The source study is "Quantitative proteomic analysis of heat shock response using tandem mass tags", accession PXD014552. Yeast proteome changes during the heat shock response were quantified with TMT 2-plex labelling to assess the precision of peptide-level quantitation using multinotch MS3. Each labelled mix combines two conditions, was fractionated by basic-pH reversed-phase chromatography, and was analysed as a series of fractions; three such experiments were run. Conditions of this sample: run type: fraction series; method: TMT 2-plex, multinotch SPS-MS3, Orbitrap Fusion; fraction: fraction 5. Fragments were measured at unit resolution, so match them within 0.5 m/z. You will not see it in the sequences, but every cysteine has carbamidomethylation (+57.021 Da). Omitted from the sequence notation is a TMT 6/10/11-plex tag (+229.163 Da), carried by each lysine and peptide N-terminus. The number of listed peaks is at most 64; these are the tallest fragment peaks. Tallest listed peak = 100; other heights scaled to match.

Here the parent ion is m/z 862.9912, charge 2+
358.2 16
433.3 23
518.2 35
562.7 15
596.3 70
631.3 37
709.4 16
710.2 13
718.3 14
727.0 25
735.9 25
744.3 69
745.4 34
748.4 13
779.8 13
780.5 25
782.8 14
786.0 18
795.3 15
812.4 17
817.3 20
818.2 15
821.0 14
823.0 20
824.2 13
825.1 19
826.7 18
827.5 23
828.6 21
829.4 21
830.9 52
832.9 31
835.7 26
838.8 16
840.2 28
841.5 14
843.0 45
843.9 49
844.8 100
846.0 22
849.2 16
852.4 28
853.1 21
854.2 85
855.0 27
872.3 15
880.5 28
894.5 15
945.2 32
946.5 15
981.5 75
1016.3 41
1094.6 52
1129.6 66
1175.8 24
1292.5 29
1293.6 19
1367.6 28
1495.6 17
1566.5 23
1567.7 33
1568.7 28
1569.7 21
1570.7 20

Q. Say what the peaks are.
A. y2+ (433.3); y3+ (596.3); y4+ (709.4); y5+ (780.5); y6+ (894.5); y7+ (981.5); y8+ (1094.6); y10+ (1367.6); b1+ (358.2); b2+ (518.2); b3+ (631.3); b4+ (744.3); b7+ (1016.3); b8+ (1129.6); b9+ (1292.5); parent-H2O++ (854.2); b4+ 13C (745.4); b9+ 13C (1293.6)

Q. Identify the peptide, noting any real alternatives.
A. QCLISNAIYGK (very strong, 99%)

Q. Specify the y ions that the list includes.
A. y2, y3, y4, y5, y6, y7, y8 and y10.

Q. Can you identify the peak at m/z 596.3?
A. The peak at m/z 596.3 comes from y3+, that is, the last 3 residues (YGK), charge 1+.

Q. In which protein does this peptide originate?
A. Proteasome component ECM29 (ECM29, P38737), residues 624 to 634.

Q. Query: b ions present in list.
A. b1, b2, b3, b4, b7, b8 and b9.